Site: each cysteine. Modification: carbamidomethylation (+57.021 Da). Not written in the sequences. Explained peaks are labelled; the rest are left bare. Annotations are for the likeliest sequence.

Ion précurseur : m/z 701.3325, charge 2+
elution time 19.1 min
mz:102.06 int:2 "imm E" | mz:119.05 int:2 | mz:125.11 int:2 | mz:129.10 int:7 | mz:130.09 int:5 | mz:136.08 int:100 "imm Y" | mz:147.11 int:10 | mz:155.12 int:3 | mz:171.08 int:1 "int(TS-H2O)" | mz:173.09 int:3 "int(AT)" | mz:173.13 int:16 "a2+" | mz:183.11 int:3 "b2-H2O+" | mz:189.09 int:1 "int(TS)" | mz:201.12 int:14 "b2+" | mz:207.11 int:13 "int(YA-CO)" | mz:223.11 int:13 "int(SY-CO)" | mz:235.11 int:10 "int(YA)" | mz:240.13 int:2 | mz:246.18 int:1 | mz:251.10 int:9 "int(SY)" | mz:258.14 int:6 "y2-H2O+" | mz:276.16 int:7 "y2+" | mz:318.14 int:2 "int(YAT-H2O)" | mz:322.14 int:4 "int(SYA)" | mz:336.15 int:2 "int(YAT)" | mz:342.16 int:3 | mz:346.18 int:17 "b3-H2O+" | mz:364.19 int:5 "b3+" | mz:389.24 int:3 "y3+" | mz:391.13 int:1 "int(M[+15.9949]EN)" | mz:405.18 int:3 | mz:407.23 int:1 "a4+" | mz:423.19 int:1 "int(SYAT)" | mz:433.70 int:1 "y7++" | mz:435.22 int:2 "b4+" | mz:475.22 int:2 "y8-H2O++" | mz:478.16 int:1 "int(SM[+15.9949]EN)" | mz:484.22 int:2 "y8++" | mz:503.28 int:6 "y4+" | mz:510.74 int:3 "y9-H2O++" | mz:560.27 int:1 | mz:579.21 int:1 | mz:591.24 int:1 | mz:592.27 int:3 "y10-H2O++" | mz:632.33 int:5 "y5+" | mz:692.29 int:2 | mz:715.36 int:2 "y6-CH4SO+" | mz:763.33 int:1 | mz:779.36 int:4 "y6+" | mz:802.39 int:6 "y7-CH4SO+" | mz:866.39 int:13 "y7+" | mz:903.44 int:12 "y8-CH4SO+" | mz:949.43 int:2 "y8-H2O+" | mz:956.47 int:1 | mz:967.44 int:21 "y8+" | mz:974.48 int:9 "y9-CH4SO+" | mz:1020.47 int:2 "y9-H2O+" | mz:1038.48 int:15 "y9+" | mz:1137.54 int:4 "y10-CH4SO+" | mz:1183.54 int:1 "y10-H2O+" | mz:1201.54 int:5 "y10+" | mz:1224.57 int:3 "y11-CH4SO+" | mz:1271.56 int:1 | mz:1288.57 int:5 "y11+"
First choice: LSYATSM[+15.9949]ENIKE (prob. 0.99)
Chemical formula: C59H96N14O23S
Calculated mass: 1400.6493 Da
Matched intensity: 89%
Cleavages seen: 10 of 11
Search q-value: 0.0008
Neutral mass: 1400.650 Da
Specificity: one end was not made by the enzyme
Residues whose order the peaks leave open: K11-E12

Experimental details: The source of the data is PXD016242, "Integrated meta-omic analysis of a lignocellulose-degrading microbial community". Sample conditions: organism: SEM1b microbial consortium (Ruminiclostridium thermocellum, Coprothermobacter proteolyticus, Methanothermobacter thermautotrophicus and others); material: cells from culture; medium: spruce cellulose medium; time: 23 h. Protease: trypsin. Recorded with HCD fragmentation (instrument: Q Exactive).